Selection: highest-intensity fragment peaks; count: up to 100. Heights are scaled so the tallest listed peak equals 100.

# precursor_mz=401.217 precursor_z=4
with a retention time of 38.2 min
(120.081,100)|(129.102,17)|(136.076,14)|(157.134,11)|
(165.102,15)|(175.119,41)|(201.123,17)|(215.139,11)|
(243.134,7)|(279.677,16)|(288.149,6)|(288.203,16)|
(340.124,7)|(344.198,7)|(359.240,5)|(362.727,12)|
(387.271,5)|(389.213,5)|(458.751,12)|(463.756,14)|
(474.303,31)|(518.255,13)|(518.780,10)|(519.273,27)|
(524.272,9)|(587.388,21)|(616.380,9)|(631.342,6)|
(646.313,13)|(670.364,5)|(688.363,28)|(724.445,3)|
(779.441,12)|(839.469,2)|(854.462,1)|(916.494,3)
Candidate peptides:
- LQEALMHYKEAIR (98%)
Modified residues: none
Chemical formula: C71H116N20O20S
Calculated monoisotopic mass: 1600.8395 Da
Intensity explained: 23%
Bonds covered: 7 of 12
Protein: UDP-N-acetylglucosamine--peptide N-acetylglucosaminyltransferase 110 kDa subunit (Ogt, Q8CGY8)
Position in protein: 377-389
Observed mass: 1600.839 Da
Peak labels: 136.076 -> immonium Y | 175.119 -> y1 | 288.203 -> y2 | 359.240 -> y3 | 458.751 -> y7 2+ | 524.272 -> y8 2+ | 616.380 -> y5 | 779.441 -> y6 | 916.494 -> y7

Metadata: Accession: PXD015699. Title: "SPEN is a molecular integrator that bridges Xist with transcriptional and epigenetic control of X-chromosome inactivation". The sample was taken from Mus musculus. Recorded for this sample: material: nuclear extract; extract: GFP-trap immunoprecipitate. Peptides were produced with trypsin as the protease. Recorded with HCD fragmentation (instrument: Q Exactive HF-X).